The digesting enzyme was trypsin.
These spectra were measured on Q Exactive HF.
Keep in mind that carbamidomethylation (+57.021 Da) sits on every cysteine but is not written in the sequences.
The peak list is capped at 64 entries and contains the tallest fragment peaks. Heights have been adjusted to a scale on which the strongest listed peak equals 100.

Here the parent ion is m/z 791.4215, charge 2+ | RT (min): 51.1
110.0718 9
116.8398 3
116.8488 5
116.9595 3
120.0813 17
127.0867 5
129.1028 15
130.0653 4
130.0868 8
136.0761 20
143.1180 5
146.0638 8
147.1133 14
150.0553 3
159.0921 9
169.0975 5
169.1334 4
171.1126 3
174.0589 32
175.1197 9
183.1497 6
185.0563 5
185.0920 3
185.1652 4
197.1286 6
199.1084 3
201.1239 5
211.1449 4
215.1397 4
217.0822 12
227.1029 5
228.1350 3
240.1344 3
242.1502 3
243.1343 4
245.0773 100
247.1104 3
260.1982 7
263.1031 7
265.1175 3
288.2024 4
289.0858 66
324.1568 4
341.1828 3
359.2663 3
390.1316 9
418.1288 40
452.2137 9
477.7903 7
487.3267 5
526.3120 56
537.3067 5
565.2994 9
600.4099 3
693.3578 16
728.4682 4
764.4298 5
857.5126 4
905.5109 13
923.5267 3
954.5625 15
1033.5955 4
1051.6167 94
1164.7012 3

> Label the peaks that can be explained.
147.1133 [y1], 260.1982 [y2], 359.2663 [y3], 487.3267 [y4], 600.4099 [y5], 728.4682 [y6], 857.5126 [y7], 954.5625 [y8], 477.7903 [y8^2+], 1051.6167 [y9], 526.3120 [y9^2+], 1164.7012 [y10], 174.0589 [b1], 289.0858 [b2], 418.1288 [b3], 129.1028 [y1-H2O], 130.0868 [y1-NH3], 146.0638 [a1], 390.1316 [a3], 183.1497 [internal-LP-CO], 199.1084 [internal-PE-CO], 211.1449 [internal-LP], 215.1397 [internal-EL-CO], 217.0822 [internal-DE-CO], 227.1029 [internal-PE], 228.1350 [internal-QV], 242.1502 [internal-QI], 243.1343 [internal-EL], 245.0773 [internal-DE], 324.1568 [internal-PPE], 452.2137 [internal-PPEQ], 565.2994 [internal-PPEQI], 693.3578 [internal-PPEQIQ]

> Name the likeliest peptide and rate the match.
[Acetyl]-MDELPPEQIQVLK 0.99

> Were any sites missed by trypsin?
Missed sites: 0.

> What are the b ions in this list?
b1, b2 and b3.